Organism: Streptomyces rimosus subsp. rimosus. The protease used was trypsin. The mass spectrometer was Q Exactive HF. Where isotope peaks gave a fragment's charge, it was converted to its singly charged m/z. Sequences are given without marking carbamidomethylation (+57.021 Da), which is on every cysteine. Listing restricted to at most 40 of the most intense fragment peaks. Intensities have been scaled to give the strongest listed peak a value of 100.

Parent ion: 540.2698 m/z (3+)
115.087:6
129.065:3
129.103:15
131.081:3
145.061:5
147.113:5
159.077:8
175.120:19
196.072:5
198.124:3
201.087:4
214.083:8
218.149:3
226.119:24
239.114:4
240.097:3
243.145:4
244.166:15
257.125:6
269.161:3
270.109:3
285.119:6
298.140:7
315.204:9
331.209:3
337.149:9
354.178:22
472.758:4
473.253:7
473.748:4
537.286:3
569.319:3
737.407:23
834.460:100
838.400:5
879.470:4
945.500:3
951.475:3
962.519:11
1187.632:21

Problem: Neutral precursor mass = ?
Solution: 1617.788 Da, i.e. (m/z − 1.00728) × 3.

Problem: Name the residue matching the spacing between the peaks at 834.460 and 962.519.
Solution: Delta = 128.059; match: glutamine (Q) (residue mass 128.059).

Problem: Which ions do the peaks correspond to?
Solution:
ion	m/z
y1 +R	175.120
y3 +GV	331.209
y5 +TH	569.319
y7 +PA	737.407
y8 +P	834.460
y9 +Q	962.519
y11 +PQ	1187.632
b2 +GS	145.061
y9-NH3	945.500
y9-H2O++	472.758
y9-NH3++	473.253
b3-H2O	214.083
b4-H2O	285.119
int SA-CO	131.081
int SA	159.077
int PQ-CO	198.124
int AE	201.087
int PQ	226.119
int TH	239.114
int QQ	257.125
int AEP	298.140
int PQQ	354.178

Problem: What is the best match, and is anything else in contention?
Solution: GSSAEPQQPPATHGVR [99%]

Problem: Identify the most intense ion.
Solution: At m/z 834.460: y8, corresponding to the last 8 residues (PPATHGVR), charge 1+.

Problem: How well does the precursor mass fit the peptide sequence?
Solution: Theoretical m/z 540.2693; mass error +1.0 ppm.